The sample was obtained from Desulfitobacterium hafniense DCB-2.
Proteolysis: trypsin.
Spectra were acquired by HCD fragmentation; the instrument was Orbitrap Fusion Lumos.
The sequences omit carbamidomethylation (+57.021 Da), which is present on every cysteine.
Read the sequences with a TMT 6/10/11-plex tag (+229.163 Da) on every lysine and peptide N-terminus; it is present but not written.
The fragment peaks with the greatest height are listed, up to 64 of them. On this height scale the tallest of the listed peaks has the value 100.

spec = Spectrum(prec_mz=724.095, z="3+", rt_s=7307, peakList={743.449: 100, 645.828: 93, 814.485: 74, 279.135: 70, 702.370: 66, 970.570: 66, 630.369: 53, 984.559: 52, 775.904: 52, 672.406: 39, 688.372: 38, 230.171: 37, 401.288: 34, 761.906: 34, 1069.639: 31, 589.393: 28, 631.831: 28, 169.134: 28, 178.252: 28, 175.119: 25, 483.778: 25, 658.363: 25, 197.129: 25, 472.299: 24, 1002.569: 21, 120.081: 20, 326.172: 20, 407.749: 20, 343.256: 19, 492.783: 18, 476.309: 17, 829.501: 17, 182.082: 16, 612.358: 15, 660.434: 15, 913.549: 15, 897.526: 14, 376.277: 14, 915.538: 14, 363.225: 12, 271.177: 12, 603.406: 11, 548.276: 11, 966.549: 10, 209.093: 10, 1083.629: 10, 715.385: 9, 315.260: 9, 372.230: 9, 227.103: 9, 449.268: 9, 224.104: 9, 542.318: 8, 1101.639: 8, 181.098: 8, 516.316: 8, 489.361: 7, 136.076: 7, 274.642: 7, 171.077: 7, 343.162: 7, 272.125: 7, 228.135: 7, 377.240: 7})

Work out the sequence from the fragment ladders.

Neutral mass 2169.263 Da (precursor m/z 724.095, 3+).

y fragments, read from the C-terminus, starting with one water and one proton (19.018):
y1 175.119: +156.101 = R
y3 401.288: +226.169 = tentatively L/I + L/I
y4 516.316: +115.028 = D
y ion 672.406: +156.090 = perhaps R, or G + V (order unknown)
y ion 913.549: +241.143 = perhaps L/I + Q (order unknown)
y ion 970.570: +57.021 = G
y ion 1069.639: +99.069 = V
MH+ - last y ion: 1100.63 = an unread stretch

Stepping through the b ions from the N-terminus, beginning from a proton (1.007):
b1 343.256: +342.249 = L/I with the terminal +229.16
b2 472.299: +129.043 = E
b4 630.369: +158.070 = perhaps A + S, or G + T (order unknown)
b5 743.449: +113.080 = L/I
b6 814.485: +71.036 = A
b7 915.538: +101.053 = T
b8 1002.569: +87.031 = S
b9 1101.639: +99.070 = V

Sequence with mass gaps: LE{158.070}LATSVVG{241.143}{156.090}D{226.169}R. Read L as L or I.

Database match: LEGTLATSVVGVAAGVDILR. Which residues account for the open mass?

158.070: GT, 158.069 by calculation
241.143: VAA, 241.143 by calculation
156.090: GV, 156.090 by calculation
226.169: IL, 226.168 by calculation
Total: 2169.257 Da calculated, 2169.263 Da from the precursor.

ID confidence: firm
Ion assignments:
- y1, 175.12
- int. GVA, 228.14
- intact tag, 230.17
- y2-NH3, 271.18
- int. GVD, 272.13
- a1, 315.26
- int. AGVD, 343.16
- b1, 343.26
- y3, 401.29
- b2, 472.30
- y4, 516.32
- b4-H2O, 612.36
- b4, 630.37
- y6, 672.41
- b5, 743.45
- b6, 814.49
- b7-H2O, 897.53
- y9, 913.55
- b7, 915.54
- y10, 970.57
- b8-H2O, 984.56
- b8, 1002.57
- y11, 1069.64
- b9-H2O, 1083.63
- b9, 1101.64